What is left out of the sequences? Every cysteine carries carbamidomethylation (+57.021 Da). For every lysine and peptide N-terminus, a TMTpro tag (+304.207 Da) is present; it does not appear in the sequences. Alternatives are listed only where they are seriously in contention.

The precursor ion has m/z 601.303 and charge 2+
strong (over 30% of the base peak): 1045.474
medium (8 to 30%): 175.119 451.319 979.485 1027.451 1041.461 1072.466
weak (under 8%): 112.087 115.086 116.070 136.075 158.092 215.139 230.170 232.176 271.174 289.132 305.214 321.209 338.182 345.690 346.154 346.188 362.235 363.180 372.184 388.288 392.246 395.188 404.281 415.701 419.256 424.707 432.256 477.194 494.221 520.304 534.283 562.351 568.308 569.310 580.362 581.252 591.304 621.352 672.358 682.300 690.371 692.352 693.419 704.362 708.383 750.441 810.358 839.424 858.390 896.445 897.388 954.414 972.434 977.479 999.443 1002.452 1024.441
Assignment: SQTSMGMR (prob. 99%)
Modifications: only the fixed ones | Matched intensity: 23% | Bond coverage: 7 of 7 | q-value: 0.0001 | Source protein: Calcium uptake protein 1, mitochondrial (Micu1, Q8VCX5) | Location: 254-261 | Residues the ladder does not order: none
Peak annotations:
ion	m/z
R-NH3 immonium	112.087
y1-NH3	158.092
y1	175.119
y2-NH3	289.132
intact tag	305.214
y3-NH3	346.154
y3	363.180
b1	392.246
y4-NH3	477.194
y4	494.221
b2	520.304
y5	581.252
b3	621.352
y6	682.300
b4-H2O	690.371
b4	708.383
y7	810.358
b5	839.424
b6	896.445

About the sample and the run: Source organism: Mus musculus. The sample: material: chondrocytes; extract: total protein (unenriched); fraction: 11. The digestion used trypsin. Note that the instrument was Orbitrap Fusion Lumos.